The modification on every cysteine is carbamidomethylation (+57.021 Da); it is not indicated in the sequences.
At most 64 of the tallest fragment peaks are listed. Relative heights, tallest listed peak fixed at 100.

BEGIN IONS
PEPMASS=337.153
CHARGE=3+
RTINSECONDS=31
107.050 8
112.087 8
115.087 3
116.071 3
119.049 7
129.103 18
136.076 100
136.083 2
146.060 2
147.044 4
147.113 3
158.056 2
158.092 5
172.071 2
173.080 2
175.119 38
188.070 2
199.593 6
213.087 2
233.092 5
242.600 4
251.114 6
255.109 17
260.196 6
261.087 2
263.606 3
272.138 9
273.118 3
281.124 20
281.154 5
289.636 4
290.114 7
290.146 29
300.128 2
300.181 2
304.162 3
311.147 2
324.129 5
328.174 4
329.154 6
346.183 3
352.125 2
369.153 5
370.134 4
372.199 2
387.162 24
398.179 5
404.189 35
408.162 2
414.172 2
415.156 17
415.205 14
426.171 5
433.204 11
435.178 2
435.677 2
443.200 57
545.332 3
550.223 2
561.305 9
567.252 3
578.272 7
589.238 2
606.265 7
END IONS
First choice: DRGNYNDR
Est. probability: 0.99
Modifications: none
Formula: C39H60N16O16
Theoretical neutral mass: 1008.4373 Da
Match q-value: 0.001
Measured neutral mass: 1008.437 Da
Stretches of unproven order: D1-R2
Fragment matches: immonium Y = 136.08, b4 = 443.20, y1 = 175.12, y3 = 404.19, y2 = 290.15, y3-NH3 = 387.16, b2-NH3 = 255.11, a4 = 415.21, b2 = 272.14, immonium R-NH3 = 112.09, b5 = 606.27, a5 = 578.27, b3 = 329.15, b4-NH3 = 426.17, y1-NH3 = 158.09, int RGN = 328.17, y2-NH3 = 273.12, y4 = 567.25, y4-NH3 = 550.22, b3-H2O = 311.15, int GN = 172.07, b5-NH3 = 589.24

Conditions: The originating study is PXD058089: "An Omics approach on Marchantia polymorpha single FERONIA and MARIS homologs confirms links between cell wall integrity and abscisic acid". Species sampled: Marchantia polymorpha. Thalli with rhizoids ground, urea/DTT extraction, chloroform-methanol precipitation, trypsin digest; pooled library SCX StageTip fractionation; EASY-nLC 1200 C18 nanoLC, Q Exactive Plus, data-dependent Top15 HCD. Recorded for this sample: run type: fraction series; material: thallus with rhizoids; pooled conditions: Tak-1, Tak-2, Mpfer-1, Mpmri-1; extract: strong cation exchange fractionation; fraction: SCX fraction 8. Enzymatic digestion was performed using trypsin. Fragment spectra were generated by HCD and measured on Q Exactive Plus.